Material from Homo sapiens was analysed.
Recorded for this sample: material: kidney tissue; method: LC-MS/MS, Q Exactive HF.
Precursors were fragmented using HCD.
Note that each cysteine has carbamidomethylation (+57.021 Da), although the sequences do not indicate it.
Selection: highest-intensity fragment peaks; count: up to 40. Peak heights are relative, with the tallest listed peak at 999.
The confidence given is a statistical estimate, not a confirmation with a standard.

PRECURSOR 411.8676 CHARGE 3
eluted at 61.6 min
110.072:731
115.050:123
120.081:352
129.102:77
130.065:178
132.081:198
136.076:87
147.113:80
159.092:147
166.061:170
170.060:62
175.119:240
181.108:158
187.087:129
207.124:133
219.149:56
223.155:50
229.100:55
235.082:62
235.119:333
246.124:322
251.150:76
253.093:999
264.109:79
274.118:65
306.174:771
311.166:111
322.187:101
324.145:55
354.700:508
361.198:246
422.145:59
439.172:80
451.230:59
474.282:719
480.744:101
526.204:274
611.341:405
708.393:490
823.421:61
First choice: SWHDPHLWR (almost certain)
Formula: C58H76N18O13; Precursor mass error: -2.4 ppm; Matched intensity: 76%; From protein: Protein amnionless (AMN, Q9BXJ7); Location: 111-119; Order not shown by the fragments: S1-W2
Labelled peaks:
110.072: immonium H
159.092: immonium W
175.119: y1
207.124: int PH-CO
223.155: int HL-CO
235.119: int PH
246.124: a2
251.150: int HL
253.093: int HD
274.118: b2
306.174: y4++
324.145: int WH
354.700: y5++
361.198: y2
439.172: int WHD
474.282: y3
480.744: y7++
526.204: b4
611.341: y4
708.393: y5
823.421: y6